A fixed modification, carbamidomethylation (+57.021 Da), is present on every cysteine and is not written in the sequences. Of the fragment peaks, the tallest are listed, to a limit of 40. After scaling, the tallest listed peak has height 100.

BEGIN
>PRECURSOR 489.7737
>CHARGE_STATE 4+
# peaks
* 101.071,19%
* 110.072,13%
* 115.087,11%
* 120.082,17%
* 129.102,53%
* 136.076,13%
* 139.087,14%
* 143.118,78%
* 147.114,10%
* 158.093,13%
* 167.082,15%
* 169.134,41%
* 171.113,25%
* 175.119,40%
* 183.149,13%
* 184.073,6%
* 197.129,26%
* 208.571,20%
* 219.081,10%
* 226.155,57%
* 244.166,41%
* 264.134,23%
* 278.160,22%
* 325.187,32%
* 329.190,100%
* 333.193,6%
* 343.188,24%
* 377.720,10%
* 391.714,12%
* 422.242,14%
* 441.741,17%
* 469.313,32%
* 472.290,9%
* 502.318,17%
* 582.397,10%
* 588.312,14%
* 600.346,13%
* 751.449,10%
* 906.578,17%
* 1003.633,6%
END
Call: AVPVQPPS[+79.9663]PPPVQLPKPK
Est. probability: 90%
Next best: none
Elemental formula: C89H147N22O25P; Bond coverage: 7 of 17; Organism: Neurospora crassa; Precursor neutral mass: 1955.066 Da
Ions assigned:
* 143.12 = a2
* 226.16 = y2-H2O
* 129.10 = y1-H2O
* 244.17 = y2
* 325.19 = internal PVQ
* 469.31 = y4
* 171.11 = b2
* 101.07 = imm. Q
* 906.58 = y8
* 502.32 = y9^2
* 422.24 = internal PVQP
* 582.40 = y5
* 147.11 = y1
* 1003.63 = y9

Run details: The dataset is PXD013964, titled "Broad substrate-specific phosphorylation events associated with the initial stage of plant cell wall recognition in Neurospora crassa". Organism of origin: Neurospora crassa. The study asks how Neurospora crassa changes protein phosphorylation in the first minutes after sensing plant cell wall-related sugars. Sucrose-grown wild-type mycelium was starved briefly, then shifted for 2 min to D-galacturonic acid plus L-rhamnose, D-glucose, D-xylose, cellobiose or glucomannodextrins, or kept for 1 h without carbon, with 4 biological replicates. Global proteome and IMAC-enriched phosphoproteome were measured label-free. The sample: strain: FGSC 2489; genotype: wild type; medium: Vogel's salts, pre-grown on 2% sucrose; treatment: D-xylose; dose: 2 mM; time: 2 minute; extract: IMAC phosphopeptide enrichment. Cleavage enzyme: trypsin. The instrument in this experiment was Q Exactive.